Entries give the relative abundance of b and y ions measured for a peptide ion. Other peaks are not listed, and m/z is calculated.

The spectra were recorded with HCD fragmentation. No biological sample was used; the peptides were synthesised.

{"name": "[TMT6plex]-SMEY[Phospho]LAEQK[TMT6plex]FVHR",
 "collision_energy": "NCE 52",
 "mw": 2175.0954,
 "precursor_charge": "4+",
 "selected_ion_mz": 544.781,
 "mz": [156.593, 175.119, 312.178, 317.202, 411.246, 448.243, 458.290, 522.319, 558.315, 577.285, 586.841, 622.359, 820.315, 933.399],
 "intensity": [3, 56, 18, 74, 9, 51, 4, 5, 8, 100, 4, 4, 19, 2],
 "ann": ["y2^2", "y1", "y2", "b1", "y3", "b2", "y5^2", "y6^2", "y4", "b3", "y7^2", "y8^2", "b4", "b5"]}

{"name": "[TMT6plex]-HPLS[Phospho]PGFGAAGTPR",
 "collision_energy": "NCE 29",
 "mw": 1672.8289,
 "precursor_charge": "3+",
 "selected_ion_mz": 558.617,
 "mz": [175.119, 272.172, 367.229, 373.219, 388.706, 421.212, 430.241, 449.723, 465.743, 501.278, 523.257, 551.768, 572.315, 577.366, 587.286, 629.337, 654.311, 776.405, 833.426, 898.439, 930.479],
 "intensity": [12, 7, 100, 4, 4, 2, 28, 27, 27, 46, 8, 9, 27, 17, 4, 97, 3, 26, 18, 2, 10],
 "ann": ["y1", "y2", "b1", "y3", "y8^2", "b5^2", "y4", "b6^2", "y10^2", "y5", "b7^2", "b8^2", "y6", "b3", "b9^2", "y7", "y13^2", "y8", "y9", "b6", "y10"]}

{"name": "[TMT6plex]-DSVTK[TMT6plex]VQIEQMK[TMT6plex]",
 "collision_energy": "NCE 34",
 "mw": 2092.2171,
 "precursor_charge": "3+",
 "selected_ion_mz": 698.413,
 "mz": [345.197, 376.276, 432.229, 495.305, 507.316, 531.298, 544.839, 608.869, 632.345, 635.375, 665.411, 729.932, 731.447, 764.417, 781.971, 793.961, 859.482, 875.021, 877.501, 989.603, 1005.560, 1088.672, 1104.628, 1216.730],
 "intensity": [40, 50, 17, 44, 28, 12, 43, 100, 9, 33, 44, 48, 9, 38, 13, 24, 10, 24, 21, 3, 18, 4, 8, 3],
 "ann": ["b1", "y1", "b2", "b5^2", "y2", "b3", "b6^2", "b7^2", "b4", "y3", "b8^2", "b9^2", "y8^2", "y4", "y9^2", "b10^2", "b11^2", "y11^2", "y5", "b5", "y6", "b6", "y7", "b7"]}

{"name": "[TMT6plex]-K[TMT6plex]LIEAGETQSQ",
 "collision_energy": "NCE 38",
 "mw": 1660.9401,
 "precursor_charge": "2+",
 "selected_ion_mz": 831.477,
 "mz": [147.076, 234.108, 362.167, 463.215, 507.342, 535.852, 587.428, 600.374, 650.897, 700.512, 714.927, 758.443, 813.596, 942.639, 1013.676, 1070.697, 1199.740, 1300.788, 1428.846],
 "intensity": [33, 39, 3, 3, 27, 35, 35, 100, 55, 26, 34, 12, 22, 29, 15, 15, 23, 8, 3],
 "ann": ["y1", "y2", "y3", "y4", "b5^2", "b6^2", "b1", "b7^2", "b8^2", "b2", "b9^2", "b10^2", "b3", "b4", "b5", "b6", "b7", "b8", "b9"]}

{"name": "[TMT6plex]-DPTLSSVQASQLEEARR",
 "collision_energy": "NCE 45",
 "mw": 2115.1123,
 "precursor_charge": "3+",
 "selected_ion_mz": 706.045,
 "mz": [175.119, 201.632, 266.154, 331.220, 345.197, 402.257, 442.250, 531.300, 543.298, 656.382, 743.414, 773.426, 830.446, 886.469, 901.485, 929.514, 971.508, 1057.573, 1187.613],
 "intensity": [100, 6, 4, 8, 72, 8, 8, 9, 54, 26, 30, 4, 30, 9, 8, 8, 10, 4, 4],
 "ann": ["y1", "y3^2", "y4^2", "y2", "b1", "y3", "b2", "y4", "b3", "b4", "b5", "y6", "b6", "y16^2", "y7", "b7", "b16^2", "b8", "y10"]}

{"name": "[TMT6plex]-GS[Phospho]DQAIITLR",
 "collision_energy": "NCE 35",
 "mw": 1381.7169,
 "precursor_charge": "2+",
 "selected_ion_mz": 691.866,
 "mz": [175.119, 287.192, 288.203, 389.251, 454.190, 502.335, 569.217, 615.419, 686.456, 697.276, 768.313, 814.515, 881.397, 929.541, 994.481],
 "intensity": [100, 26, 16, 21, 9, 20, 27, 19, 13, 14, 28, 55, 17, 20, 6],
 "ann": ["y1", "b1", "y2", "y3", "b2", "y4", "b3", "y5", "y6", "b4", "b5", "y7", "b6", "y8", "b7"]}

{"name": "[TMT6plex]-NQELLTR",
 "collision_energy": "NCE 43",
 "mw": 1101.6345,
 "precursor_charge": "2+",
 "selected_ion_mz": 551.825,
 "mz": [175.119, 276.167, 344.213, 389.251, 472.272, 502.335, 601.314, 631.377, 714.398, 759.436, 827.482],
 "intensity": [100, 14, 27, 8, 30, 22, 76, 5, 39, 6, 11],
 "ann": ["y1", "y2", "b1", "y3", "b2", "y4", "b3", "y5", "b4", "y6", "b5"]}

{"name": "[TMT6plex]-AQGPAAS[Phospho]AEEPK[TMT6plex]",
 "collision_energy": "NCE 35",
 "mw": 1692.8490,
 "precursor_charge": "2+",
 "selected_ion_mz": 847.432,
 "mz": [301.207, 376.276, 429.266, 473.328, 486.287, 602.371, 654.377, 725.414, 731.414, 802.451],
 "intensity": [23, 21, 35, 100, 16, 14, 16, 12, 8, 11],
 "ann": ["b1", "y1", "b2", "y2", "b3", "y3", "b5", "b6", "y4", "y5"]}

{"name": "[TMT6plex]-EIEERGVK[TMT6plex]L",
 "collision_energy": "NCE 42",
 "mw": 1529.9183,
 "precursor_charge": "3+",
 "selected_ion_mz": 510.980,
 "mz": [132.102, 359.213, 401.279, 443.745, 465.800, 472.297, 489.360, 530.322, 586.864, 588.428, 601.339, 645.450, 730.382, 1042.573],
 "intensity": [10, 92, 37, 21, 94, 71, 88, 21, 36, 16, 100, 66, 28, 9],
 "ann": ["y1", "b1", "y5^2", "b5^2", "y6^2", "b2", "y2", "y7^2", "y8^2", "y3", "b3", "y4", "b4", "b7"]}

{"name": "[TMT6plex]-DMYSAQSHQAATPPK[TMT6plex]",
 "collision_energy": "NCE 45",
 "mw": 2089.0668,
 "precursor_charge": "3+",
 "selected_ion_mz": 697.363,
 "mz": [237.168, 285.694, 345.197, 376.276, 473.328, 476.238, 570.381, 575.263, 639.301, 671.429, 674.811, 710.330, 726.333, 742.466, 797.370, 813.503, 925.429, 1012.461, 1149.520],
 "intensity": [3, 4, 35, 100, 79, 33, 78, 9, 48, 12, 4, 1, 44, 4, 36, 5, 40, 27, 2],
 "ann": ["y2^2", "y3^2", "b1", "y1", "y2", "b2", "y3", "b8^2", "b3", "y4", "b10^2", "b11^2", "b4", "y5", "b5", "y6", "b6", "b7", "b8"]}